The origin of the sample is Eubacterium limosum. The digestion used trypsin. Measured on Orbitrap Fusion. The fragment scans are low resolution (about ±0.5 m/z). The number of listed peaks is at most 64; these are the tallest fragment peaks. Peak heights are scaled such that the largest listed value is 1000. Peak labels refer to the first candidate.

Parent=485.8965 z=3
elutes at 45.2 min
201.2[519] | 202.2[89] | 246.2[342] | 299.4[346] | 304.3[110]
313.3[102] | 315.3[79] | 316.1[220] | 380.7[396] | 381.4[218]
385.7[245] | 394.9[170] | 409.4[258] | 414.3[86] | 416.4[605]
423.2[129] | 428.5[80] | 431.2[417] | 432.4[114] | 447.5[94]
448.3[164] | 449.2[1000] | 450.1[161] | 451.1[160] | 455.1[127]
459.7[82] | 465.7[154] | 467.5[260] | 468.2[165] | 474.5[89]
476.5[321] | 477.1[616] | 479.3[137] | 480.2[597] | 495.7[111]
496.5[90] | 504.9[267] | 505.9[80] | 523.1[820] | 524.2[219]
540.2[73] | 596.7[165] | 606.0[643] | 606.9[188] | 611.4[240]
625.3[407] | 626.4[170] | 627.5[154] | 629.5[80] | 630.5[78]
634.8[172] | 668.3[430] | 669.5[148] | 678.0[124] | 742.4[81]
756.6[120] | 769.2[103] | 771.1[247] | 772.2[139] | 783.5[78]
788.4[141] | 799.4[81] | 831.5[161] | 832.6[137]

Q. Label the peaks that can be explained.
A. 246.2 (y2+), 448.3 (y4+), 611.4 (y5+), 668.3 (y6+), 831.5 (y7+), 416.4 (y7++), 678.0 (y12++), 455.1 (b4+), 625.3 (b6+), 313.3 (b6++), 788.4 (b7+), 394.9 (b7++), 423.2 (b8++), 504.9 (b9++), 606.0 (b11++), 480.2 (p-H2O+++), 626.4 (b6+ isotope), 669.5 (y6+ isotope)

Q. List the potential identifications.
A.
#1 TSEHGIYGYSDVK | 0.99

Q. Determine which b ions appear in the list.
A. b4, b6, b7, b8, b9 and b11.

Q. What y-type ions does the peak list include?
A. y2, y4, y5, y6, y7 and y12.

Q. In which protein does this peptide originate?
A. cysteine-S-conjugate beta-lyase (B2M23_08260, A0AAC9W309), residues 54 to 66; it is shared, with other genes numbering 1.